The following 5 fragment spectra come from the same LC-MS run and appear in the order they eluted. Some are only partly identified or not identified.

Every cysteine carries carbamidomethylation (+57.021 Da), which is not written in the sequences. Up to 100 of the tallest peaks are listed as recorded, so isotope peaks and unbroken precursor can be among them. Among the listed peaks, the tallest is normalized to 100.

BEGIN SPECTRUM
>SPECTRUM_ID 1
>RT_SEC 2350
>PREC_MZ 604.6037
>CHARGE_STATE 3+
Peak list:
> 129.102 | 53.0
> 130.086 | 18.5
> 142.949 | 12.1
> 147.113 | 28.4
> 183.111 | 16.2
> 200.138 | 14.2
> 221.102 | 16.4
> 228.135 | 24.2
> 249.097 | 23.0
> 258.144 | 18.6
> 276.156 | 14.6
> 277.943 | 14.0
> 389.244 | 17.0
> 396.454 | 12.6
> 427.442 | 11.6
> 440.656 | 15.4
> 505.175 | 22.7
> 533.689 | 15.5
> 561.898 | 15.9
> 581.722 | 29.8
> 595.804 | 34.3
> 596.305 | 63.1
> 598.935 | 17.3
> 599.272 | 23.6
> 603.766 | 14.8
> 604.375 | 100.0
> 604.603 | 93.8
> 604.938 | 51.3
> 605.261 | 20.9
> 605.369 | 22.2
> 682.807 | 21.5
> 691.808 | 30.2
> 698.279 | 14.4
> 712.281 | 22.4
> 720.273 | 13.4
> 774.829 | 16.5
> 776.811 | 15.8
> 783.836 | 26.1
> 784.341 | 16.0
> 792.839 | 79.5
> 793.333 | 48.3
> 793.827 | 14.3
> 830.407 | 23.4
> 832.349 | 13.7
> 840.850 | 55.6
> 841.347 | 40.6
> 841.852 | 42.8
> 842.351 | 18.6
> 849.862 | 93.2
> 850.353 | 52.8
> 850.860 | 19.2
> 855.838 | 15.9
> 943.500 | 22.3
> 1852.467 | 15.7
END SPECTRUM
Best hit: INSDGEPEEGAASKIEK plus a calcium ion in place of two protons (+37.947 Da), site not determined, tentative, 40%
Peak assignments:
y1-18	129.102
y1-17	130.086
y1	147.113
a2	200.138
b2	228.135
y2-18	258.144
y2	276.156
y3	389.244
parent-17(3+)	598.935
parent-17(3+) 13C	599.272
parent(3+)	604.603
parent(3+) 13C	604.938
y13-18(2+)	682.807
y13(2+)	691.808
b14(2+)	712.281
y15-18(2+)	783.836
y15-18(2+) 13C	784.341
y15(2+)	792.839
y16-18(2+)	840.850
y16-18(2+) 13C	841.347
y16-18(2+) 13C2	841.852
y16-18(2+) 13C3	842.351
y16(2+)	849.862

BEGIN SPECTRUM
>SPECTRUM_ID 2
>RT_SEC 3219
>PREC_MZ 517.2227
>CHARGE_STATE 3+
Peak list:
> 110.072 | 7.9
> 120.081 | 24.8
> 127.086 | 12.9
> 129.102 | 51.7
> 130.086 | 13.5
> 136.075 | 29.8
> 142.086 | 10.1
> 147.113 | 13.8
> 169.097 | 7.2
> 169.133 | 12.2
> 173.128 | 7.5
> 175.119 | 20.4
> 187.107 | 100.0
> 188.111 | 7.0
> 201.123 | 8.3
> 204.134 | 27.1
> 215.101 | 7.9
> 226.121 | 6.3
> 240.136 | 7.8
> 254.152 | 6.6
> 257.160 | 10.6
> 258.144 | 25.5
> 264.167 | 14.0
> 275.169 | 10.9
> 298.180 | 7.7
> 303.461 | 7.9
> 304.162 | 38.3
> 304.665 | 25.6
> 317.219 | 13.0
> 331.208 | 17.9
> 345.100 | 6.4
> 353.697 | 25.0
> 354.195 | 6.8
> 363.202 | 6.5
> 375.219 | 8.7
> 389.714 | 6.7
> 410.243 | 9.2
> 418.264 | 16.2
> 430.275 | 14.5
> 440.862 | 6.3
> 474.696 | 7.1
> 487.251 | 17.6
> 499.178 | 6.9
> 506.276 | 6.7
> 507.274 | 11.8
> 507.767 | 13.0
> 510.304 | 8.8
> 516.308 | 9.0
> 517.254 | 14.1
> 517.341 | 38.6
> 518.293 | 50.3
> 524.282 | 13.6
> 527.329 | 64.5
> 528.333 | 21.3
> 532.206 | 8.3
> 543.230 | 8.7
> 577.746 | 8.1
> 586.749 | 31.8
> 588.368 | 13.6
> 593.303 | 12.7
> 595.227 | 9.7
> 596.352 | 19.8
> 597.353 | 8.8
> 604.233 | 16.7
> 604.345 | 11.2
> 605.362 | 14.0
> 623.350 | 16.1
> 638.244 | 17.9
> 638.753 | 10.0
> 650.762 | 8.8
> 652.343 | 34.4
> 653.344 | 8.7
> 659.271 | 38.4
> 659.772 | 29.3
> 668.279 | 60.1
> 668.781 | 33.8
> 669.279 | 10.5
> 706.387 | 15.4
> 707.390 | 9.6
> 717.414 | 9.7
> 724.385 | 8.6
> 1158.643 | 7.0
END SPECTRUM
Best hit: DVYSVSMKDPDQK and a calcium ion in place of two protons (+37.947 Da), position not fixed by the fragments, fairly confident, 90%
Peak assignments:
y1-18	129.102
y1-17	130.086
Y immonium	136.075
y1	147.113
a2	187.107
a2 13C	188.111
b2	215.101
y2-18	257.160
y2-17	258.144
y2	275.169
y4	487.251
b9(2+)	532.206
y9(2+)	543.230
y10-18(2+)	577.746
y10(2+)	586.749
b11(2+)	638.244
y11-18(2+)	659.271
y11-18(2+) 13C	659.772
y11(2+)	668.279
y11(2+) 13C	668.781
y11(2+) 13C2	669.279

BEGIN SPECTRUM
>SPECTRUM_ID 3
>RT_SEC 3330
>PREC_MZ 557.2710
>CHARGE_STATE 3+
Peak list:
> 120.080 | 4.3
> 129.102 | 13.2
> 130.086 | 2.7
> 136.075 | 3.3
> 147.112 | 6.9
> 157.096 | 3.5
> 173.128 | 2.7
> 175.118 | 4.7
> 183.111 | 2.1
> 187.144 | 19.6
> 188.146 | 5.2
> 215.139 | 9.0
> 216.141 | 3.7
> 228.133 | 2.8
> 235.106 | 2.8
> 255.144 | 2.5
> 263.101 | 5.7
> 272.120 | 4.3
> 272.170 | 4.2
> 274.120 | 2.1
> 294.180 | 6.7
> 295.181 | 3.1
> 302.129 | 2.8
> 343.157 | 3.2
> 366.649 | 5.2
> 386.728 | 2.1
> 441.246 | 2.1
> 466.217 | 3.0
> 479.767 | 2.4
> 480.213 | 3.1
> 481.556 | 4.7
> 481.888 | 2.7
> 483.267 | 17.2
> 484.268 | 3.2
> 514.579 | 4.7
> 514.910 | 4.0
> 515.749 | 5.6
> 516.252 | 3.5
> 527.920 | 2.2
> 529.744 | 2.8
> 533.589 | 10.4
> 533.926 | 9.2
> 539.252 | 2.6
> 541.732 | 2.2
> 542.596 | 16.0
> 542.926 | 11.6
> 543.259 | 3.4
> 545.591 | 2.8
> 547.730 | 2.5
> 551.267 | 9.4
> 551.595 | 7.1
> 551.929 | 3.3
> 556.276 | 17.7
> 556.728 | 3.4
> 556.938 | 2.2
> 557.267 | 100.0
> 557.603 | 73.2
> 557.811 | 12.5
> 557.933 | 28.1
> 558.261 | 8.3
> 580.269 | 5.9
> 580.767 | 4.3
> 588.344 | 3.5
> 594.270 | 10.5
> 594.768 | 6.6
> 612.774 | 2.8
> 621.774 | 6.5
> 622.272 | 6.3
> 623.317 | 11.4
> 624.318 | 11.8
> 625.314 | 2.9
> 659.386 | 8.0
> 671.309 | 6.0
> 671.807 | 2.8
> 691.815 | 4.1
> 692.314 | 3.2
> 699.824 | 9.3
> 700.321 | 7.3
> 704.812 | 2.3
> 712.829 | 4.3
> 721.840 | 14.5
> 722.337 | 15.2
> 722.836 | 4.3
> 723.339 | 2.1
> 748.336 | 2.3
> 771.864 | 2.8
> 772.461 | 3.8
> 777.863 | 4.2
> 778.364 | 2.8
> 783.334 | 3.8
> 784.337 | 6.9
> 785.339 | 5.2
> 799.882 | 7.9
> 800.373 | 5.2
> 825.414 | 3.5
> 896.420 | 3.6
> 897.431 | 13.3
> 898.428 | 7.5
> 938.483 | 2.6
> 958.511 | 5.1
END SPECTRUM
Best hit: AGVTVHELGGVEPNPR + a calcium ion in place of two protons (+37.947 Da) (site open), fairly confident, 90%
Peak assignments:
y1	175.118
b3	228.133
y2-17	255.144
y2	272.170
int(GGVE)	343.157
b7(2+)	366.649
b10(2+)	480.213
y13(3+)	481.556
y13(3+) 13C	481.888
y4	483.267
y4 13C	484.268
y14(3+)	514.579
y14(3+) 13C	514.910
b11(2+)	529.744
y15(3+)	533.589
y15(3+) 13C	533.926
parent-18(3+)	551.267
parent(3+)	557.267
parent(3+) 13C	557.603
parent(3+) 13C2	557.933
b12(2+)	594.270
b12(2+) 13C	594.768
y11-18(2+)	612.774
y11(2+)	621.774
y11(2+) 13C	622.272
y12(2+)	671.309
y12(2+) 13C	671.807
b14(2+)	699.824
b14(2+) 13C	700.321
y13-18(2+)	712.829
y13(2+)	721.840
y13(2+) 13C	722.337
y13(2+) 13C2	722.836
y13(2+) 13C3	723.339
b15(2+)	748.336
y15(2+)	799.882
y8	825.414
y9	938.483

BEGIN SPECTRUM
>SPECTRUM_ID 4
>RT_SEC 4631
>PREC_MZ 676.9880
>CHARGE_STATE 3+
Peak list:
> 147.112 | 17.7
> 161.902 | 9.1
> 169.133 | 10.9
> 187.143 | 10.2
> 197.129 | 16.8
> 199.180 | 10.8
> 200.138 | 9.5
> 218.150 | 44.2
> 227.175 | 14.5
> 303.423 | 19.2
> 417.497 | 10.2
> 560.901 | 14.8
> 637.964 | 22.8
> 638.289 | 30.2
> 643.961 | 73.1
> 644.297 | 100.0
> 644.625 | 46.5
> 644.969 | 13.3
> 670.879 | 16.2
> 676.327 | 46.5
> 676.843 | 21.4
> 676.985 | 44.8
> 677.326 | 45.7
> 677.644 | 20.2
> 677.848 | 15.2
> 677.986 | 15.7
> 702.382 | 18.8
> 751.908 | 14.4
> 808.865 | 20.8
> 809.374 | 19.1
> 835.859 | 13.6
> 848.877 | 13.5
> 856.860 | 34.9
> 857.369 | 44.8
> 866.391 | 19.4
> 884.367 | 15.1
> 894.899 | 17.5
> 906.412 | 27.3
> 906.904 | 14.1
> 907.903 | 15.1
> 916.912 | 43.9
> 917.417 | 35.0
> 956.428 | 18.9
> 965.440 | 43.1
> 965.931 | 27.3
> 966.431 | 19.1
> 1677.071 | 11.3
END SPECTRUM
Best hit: VPTDKIAITGSVESMEDAK with a calcium ion in place of two protons (+37.947 Da); the site is not settled, tentative, 40%
Peak assignments:
y1	147.112
a2	169.133
b2	197.129
y2-18	200.138
y2	218.150
y18(3+)	643.961
y18(3+) 13C	644.297
y18(3+) 13C2	644.625
parent(3+)	676.985
parent(3+) 13C	677.326
y15(2+)	808.865
b16(2+)	848.877
y16-18(2+)	857.369
y16(2+)	866.391
b17(2+)	906.412
y17-18(2+)	907.903
y17(2+)	916.912
y17(2+) 13C	917.417
y18-18(2+)	956.428
y18(2+)	965.440

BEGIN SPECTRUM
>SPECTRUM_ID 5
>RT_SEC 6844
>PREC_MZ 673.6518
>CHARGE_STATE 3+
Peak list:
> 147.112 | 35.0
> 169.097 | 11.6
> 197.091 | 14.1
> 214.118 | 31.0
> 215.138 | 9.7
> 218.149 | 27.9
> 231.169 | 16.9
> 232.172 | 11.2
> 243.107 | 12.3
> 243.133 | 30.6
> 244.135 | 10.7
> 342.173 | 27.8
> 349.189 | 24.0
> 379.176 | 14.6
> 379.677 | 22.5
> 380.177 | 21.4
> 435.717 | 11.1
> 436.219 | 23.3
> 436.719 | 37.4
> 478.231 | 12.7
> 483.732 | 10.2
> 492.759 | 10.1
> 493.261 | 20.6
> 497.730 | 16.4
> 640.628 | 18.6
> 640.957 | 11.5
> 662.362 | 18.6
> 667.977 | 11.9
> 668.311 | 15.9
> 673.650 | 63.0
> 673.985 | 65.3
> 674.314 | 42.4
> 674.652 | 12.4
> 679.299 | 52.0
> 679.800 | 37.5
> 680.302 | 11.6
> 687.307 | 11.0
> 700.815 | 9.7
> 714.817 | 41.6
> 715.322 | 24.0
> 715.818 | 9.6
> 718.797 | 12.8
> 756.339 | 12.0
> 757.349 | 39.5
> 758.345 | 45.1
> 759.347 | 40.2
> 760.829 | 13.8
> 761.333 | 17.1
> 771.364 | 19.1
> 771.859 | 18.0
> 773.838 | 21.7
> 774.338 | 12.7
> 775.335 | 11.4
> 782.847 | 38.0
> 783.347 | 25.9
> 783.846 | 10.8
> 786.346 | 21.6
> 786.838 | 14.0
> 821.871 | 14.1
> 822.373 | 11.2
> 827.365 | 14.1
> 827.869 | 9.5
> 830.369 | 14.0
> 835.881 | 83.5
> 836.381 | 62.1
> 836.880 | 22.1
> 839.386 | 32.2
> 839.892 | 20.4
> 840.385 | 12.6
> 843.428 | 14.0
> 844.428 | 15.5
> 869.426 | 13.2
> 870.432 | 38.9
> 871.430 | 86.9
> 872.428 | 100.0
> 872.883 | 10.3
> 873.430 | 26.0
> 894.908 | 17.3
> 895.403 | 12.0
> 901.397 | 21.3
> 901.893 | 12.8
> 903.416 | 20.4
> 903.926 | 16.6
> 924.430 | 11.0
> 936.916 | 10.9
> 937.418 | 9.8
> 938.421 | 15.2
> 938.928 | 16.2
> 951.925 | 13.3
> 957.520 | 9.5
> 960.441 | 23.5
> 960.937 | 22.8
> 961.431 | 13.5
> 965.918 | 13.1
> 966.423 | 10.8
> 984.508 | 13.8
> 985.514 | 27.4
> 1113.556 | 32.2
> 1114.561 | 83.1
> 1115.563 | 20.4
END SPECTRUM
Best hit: VNQIGTLTETFDAIEMAK, carrying a calcium ion in place of two protons (+37.947 Da) at an undetermined site, fairly confident, 90%
Peak assignments:
y1	147.112
b2-17	197.091
b2	214.118
y2	218.149
b3	342.173
y3	349.189
y4	478.231
y17(3+)	640.628
y17(3+) 13C	640.957
parent-17(3+)	667.977
parent-17(3+) 13C	668.311
parent(3+)	673.650
parent(3+) 13C	673.985
parent(3+) 13C2	674.314
parent(3+) 13C3	674.652
y14-18(2+)	773.838
y14-18(2+) 13C	774.338
y14(2+)	782.847
y14(2+) 13C	783.347
y14(2+) 13C2	783.846
y15(2+)	839.386
y15(2+) 13C	839.892
y16-17(2+)	894.908
y16-17(2+) 13C	895.403
y16(2+)	903.416
y17-17(2+)	951.925
y17(2+)	960.441
y17(2+) 13C	960.937
y17(2+) 13C2	961.431

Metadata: Species: Bacillus atrophaeus ATCC 9372. Recorded for this sample: strain: ATCC 9372; material: spores; extract: SDS-PAGE single band, trypsin digest. Proteins were proteolysed with trypsin. Measurements were performed with Q Exactive HF as the instrument.